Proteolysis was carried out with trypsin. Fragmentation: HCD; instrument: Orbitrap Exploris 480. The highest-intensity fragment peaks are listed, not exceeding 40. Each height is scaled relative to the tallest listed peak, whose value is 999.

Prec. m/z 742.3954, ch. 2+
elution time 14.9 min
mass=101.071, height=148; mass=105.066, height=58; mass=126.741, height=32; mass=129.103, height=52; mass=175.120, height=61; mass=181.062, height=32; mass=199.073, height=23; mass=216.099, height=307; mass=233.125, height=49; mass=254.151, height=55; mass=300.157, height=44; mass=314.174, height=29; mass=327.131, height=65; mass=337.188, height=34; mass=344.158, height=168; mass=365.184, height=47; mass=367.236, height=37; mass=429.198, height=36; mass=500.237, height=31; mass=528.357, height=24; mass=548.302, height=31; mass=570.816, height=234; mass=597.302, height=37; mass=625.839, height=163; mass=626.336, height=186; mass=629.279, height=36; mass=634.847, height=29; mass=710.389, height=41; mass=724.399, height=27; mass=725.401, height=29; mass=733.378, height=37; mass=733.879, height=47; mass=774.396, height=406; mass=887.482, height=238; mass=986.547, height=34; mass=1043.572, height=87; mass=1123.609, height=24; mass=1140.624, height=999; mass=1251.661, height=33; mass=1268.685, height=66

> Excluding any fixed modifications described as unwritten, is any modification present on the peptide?
Nope.

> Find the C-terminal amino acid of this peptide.
R = arginine.

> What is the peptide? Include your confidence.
{"SQQPGVLPENMKR": "99%"}

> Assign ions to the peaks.
1140.624 -> y10; 774.396 -> y6; 216.099 -> b2; 887.482 -> y7; 570.816 -> y10^2; 626.336 -> y11-NH3^2; 344.158 -> b3; 625.839 -> y11-H2O^2; 101.071 -> Imm-Q; 1043.572 -> y9; 1268.685 -> y11; 327.131 -> b3-NH3; 175.120 -> y1; 254.151 -> int. PGV; 733.879 -> p-NH3^2; 710.389 -> b7; 597.302 -> b6; 367.236 -> int. PGVL; 986.547 -> y8; 1251.661 -> y11-NH3; 548.302 -> y4; 634.847 -> y11^2; 1123.609 -> y10-NH3; 199.073 -> b2-NH3

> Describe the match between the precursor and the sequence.
A theoretical m/z of 742.3879 puts the error at +10.1 ppm.